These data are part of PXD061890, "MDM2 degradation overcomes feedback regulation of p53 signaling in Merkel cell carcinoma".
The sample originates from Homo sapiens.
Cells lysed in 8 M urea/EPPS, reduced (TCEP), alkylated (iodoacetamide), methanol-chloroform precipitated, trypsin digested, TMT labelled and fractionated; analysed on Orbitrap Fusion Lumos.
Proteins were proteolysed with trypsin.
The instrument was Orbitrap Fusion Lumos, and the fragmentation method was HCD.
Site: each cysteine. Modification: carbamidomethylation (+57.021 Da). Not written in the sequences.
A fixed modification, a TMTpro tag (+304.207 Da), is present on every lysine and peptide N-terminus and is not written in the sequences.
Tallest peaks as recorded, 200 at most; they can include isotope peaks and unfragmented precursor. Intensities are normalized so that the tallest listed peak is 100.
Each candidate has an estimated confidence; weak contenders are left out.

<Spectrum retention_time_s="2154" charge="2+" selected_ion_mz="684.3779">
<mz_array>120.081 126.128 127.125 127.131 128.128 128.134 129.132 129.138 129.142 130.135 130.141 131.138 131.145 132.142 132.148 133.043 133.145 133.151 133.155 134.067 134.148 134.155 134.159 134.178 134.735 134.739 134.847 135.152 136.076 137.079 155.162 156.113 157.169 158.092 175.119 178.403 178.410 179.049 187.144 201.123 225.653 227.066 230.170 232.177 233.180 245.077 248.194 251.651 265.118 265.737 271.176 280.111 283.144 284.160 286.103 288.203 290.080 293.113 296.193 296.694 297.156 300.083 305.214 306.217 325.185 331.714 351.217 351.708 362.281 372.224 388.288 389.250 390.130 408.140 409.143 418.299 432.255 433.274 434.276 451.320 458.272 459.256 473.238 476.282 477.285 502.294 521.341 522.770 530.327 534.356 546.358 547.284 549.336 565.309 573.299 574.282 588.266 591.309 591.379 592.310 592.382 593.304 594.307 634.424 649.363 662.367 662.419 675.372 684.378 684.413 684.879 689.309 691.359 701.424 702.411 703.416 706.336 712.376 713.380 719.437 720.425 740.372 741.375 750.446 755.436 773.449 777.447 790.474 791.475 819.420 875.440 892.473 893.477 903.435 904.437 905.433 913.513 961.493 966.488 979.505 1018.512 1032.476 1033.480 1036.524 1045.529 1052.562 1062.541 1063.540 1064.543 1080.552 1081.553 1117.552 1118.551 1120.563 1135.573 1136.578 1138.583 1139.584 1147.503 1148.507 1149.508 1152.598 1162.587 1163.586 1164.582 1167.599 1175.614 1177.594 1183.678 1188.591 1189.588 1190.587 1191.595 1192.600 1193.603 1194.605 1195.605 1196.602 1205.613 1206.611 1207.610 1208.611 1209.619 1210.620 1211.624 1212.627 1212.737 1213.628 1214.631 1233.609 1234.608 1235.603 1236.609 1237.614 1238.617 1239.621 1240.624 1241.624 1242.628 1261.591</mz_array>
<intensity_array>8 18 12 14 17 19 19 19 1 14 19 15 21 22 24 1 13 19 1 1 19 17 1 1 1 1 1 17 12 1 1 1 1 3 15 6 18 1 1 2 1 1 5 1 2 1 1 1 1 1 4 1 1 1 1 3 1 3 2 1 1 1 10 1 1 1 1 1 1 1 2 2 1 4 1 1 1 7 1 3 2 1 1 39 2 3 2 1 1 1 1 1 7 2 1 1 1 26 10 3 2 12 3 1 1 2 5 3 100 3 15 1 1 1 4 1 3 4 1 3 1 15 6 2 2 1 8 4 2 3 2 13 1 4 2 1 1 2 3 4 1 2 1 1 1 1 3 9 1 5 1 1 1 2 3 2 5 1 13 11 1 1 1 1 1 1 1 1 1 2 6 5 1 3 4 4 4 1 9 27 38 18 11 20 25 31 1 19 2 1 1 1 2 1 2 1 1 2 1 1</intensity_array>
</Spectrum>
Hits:
#1 PFLDDSTLR [high, 99%]
Chemical formula: C55[13C]7H99N13[15N]2O19
Calculated monoisotopic mass: 1366.7417 Da
Share of listed intensity explained: 55%
Cleavages seen: 8 of 8
Source protein: U4/U6 small nuclear ribonucleoprotein Prp3 (PRPF3, O43395)
Position in protein: 53-61
Order not fixed by the main ion series: none
Explained peaks: 120.081 = imm(F), 126.128 = reporter ion, 127.125 = reporter ion, 127.131 = reporter ion, 128.128 = reporter ion, 128.134 = reporter ion, 129.132 = reporter ion, 129.138 = reporter ion, 129.142 = reporter ion, 130.135 = reporter ion, 130.141 = reporter ion, 131.138 = reporter ion, 131.145 = reporter ion, 132.142 = reporter ion, 132.148 = reporter ion, 133.145 = reporter ion, 133.151 = reporter ion, 133.155 = reporter ion, 134.148 = reporter ion, 134.155 = reporter ion, 134.159 = reporter ion, 135.152 = reporter ion, 158.092 = y(1)-NH3, 175.119 = y(1), 271.176 = y(2)-NH3, 288.203 = y(2), 305.214 = cleaved tag, 306.217 = cleaved tag M+1, 372.224 = y(3)-NH3, 389.250 = y(3), 458.272 = y(4)-H2O, 459.256 = y(4)-NH3, 476.282 = y(4), 477.285 = y(4) M+1, 521.341 = a(2), 549.336 = b(2), 573.299 = y(5)-H2O, 574.282 = y(5)-NH3, 591.309 = y(5), 592.310 = y(5) M+1, 634.424 = a(3), 662.419 = b(3), 675.372 = precursor-H2O++, 684.378 = precursor++, 684.879 = precursor++ M+1, 689.309 = y(6)-NH3, 706.336 = y(6), 777.447 = b(4), 819.420 = y(7), 892.473 = b(5), 893.477 = b(5) M+1, 961.493 = b(6)-H2O, 966.488 = y(8), 979.505 = b(6), 1052.562 = a(7), 1062.541 = b(7)-H2O, 1080.552 = b(7), 1081.553 = b(7) M+1